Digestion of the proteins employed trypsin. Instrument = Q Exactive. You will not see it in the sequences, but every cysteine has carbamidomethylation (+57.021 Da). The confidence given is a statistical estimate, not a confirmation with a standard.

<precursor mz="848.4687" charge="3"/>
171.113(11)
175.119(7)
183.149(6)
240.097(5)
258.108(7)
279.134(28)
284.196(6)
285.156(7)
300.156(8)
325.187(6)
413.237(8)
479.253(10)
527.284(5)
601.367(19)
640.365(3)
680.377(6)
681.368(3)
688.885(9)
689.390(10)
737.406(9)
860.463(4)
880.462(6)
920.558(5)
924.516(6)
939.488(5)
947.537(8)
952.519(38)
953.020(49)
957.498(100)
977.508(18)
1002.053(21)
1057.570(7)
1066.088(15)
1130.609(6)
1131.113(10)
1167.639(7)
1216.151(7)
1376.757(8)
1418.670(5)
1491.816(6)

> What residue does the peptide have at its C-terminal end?
R, that is, arginine.

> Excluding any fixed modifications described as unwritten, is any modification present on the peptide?
None to report.

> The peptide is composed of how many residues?
It has 24 residues.

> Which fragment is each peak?
175.119 (y1) | 601.367 (y5) | 957.498 (y9) | 479.253 (y9^2) | 1167.639 (y11) | 1491.816 (y14) | 952.519 (y18^2) | 1002.053 (y19^2) | 1066.088 (y20^2) | 1130.609 (y21^2) | 171.113 (b2) | 284.196 (b3) | 413.237 (b4) | 640.365 (b6) | 1376.757 (b13) | 688.885 (b13^2) | 737.406 (b14^2) | 939.488 (y9-18) | 527.284 (y10-17^2) | 1057.570 (y20-17^2) | 680.377 (b13-17^2) | 240.097 (internal EQ-18) | 258.108 (internal EQ) | 285.156 (internal QVG) | 300.156 (internal GLE) | 325.187 (internal PLN) | 689.390 (b13^2 isotope) | 953.020 (y18^2 isotope) | 1131.113 (y21^2 isotope)

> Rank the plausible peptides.
IGLEQVGAQRPLNPIPGSDALLER, very strong, 99%

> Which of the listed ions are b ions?
b2, b3, b4, b6, b13 and b14.

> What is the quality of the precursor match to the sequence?
The m/z should be 848.4695 in theory, so the error is -1.0 ppm.